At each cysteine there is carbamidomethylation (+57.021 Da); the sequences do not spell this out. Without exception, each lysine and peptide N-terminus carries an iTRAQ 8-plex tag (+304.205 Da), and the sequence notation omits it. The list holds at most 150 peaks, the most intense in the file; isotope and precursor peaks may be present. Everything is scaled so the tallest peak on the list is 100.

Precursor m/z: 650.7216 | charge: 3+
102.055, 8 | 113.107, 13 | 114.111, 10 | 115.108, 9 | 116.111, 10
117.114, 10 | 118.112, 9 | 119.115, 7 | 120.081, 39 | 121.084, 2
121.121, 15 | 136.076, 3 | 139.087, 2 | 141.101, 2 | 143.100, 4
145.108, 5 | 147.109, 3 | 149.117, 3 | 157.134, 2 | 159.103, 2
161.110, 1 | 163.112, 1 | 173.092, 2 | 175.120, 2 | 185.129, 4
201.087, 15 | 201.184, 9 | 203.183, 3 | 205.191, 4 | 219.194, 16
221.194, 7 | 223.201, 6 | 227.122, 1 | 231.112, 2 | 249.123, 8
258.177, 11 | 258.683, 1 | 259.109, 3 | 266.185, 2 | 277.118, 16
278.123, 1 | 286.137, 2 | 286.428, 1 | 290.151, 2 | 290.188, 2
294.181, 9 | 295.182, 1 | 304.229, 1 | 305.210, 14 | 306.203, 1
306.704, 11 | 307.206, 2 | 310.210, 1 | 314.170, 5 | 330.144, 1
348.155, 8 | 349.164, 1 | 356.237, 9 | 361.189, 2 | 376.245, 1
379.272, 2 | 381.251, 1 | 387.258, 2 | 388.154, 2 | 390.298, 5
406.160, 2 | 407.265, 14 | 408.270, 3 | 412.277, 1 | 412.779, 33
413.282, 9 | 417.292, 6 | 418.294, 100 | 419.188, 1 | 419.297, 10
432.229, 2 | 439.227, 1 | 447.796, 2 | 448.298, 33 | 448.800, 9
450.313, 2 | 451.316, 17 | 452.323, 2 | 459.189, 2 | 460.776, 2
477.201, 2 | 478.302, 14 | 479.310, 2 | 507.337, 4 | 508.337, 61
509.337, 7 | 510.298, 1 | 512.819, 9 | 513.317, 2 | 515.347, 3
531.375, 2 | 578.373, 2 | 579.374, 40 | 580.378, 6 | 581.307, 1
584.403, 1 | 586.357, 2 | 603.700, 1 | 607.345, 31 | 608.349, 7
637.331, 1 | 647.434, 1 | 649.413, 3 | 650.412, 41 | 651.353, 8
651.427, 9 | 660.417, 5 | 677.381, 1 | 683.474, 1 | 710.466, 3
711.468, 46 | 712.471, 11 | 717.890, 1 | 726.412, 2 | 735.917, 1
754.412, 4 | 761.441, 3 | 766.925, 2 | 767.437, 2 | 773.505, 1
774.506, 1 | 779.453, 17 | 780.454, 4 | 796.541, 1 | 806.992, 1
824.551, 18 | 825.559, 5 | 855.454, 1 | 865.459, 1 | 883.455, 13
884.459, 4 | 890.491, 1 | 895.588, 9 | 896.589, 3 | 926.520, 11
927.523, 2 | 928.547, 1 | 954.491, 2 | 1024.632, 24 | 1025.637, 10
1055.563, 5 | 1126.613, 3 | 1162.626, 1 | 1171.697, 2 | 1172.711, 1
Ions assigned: imm(E) (102.055) | tag reporter (113.107) | tag reporter (114.111) | tag reporter (115.108) | tag reporter (116.111) | tag reporter (117.114) | tag reporter (118.112) | tag reporter (119.115) | tag reporter (121.121) | internal-IA-CO (157.134) | internal-AE-CO (173.092) | internal-IA (185.129) | internal-AE (201.087) | internal-EF-CO (249.123) | internal-EF-H2O (259.109) | internal-EF (277.118) | internal-EF+i (278.123) | y3(2+) (290.188) | internal-PPV (294.181) | internal-PPV+i (295.182) | tag ion (305.210) | internal-PVI (310.210) | internal-IAE (314.170) | internal-AEF-H2O (330.144) | internal-AEF (348.155) | internal-PVIA (381.251) | a1 (390.298) | internal-EFE (406.160) | internal-PPVI (407.265) | internal-PPVI+i (408.270) | b1 (418.294) | internal-FEAA (419.188) | b1+i (419.297) | y1 (451.316) | y1+i (452.323) | internal-PPVIA (478.302) | internal-PPVIA+i (479.310) | y2 (508.337) | y2+i (509.337) | b2 (515.347) | y3 (579.374) | y3+i (580.378) | a3 (584.403) | internal-PPVIAE (607.345) | internal-PPVIAE+i (608.349) | a4 (683.474) | b4 (711.468) | b4+i (712.471) | y5-H2O (761.441) | y12(2+) (766.925) | y5 (779.453) | y5+i (780.454) | b5 (824.551) | b5+i (825.559) | b6 (895.588) | b6+i (896.589) | y6 (926.520) | y6+i (927.523) | b7 (1024.632) | b7+i (1025.637) | y7 (1055.563) | b8 (1171.697)
Best match: IPPVIAEFEAAGK, 0.99
Mods: only the fixed ones
Molecular formula: C77[13C]14H148N20[15N]2O24
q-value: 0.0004
Source protein: arginine--tRNA ligase (PHATRDRAFT_bd552, B7S469)
Protein's organism: Phaeodactylum tricornutum
Precursor neutral mass: 1949.143 Da
Order taken from the database: P3-V4, E9-A10

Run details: Material from Phaeodactylum tricornutum was analysed. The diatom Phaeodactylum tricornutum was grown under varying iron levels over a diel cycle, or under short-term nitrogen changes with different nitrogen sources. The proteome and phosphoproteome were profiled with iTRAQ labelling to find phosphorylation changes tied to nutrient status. Conditions of this sample: material: cells. Digest: trypsin. Data acquired on LTQ Orbitrap Velos.